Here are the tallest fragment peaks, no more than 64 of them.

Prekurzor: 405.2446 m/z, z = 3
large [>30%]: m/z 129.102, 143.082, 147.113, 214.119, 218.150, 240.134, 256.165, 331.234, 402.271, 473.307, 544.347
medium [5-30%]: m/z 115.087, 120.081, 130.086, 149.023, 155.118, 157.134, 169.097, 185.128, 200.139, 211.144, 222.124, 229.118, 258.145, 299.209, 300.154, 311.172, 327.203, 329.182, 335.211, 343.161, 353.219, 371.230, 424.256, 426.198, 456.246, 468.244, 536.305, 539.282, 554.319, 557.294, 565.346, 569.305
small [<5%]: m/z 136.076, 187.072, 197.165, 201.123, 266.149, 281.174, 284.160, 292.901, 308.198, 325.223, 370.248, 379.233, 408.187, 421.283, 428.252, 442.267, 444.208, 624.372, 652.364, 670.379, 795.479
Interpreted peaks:
y1 +K: 147.113
y2 +A: 218.150
y3 +I: 331.234
y4 +A: 402.271
y5 +A: 473.307
y6 +A: 544.347
b2 +EK: 258.145
b3 +I: 371.230
b5 +DA: 557.294
b6 +L: 670.379
y1-H2O: 129.102
y1-NH3: 130.086
y2-H2O: 200.139
y2-NH3: 201.123
b2-H2O: 240.134
b3-H2O: 353.219
b4-H2O: 468.244
b5-H2O: 539.282
b6-H2O: 652.364
int. AA-CO: 115.087
int. AA: 143.082
int. AL-CO: 157.134
int. AL: 185.128
int. DA: 187.072
int. AAA: 214.119
int. ID: 229.118
int. ALA: 256.165
int. IDA: 300.154
int. ALAA: 327.203
int. KIDA: 428.252
Interpretation: EKIDALAAAIAK (prob. 99%)
Modifications: none
Theoretical neutral mass: 1212.7078 Da
Error: +3.4 ppm
Share of listed intensity explained: 79%
Bonds covered: 9 of 11
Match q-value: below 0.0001

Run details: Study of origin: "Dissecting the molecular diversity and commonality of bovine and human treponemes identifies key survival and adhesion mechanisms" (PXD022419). The sample: material: cell pellet. Cleaved with trypsin. Instrument used: Q Exactive.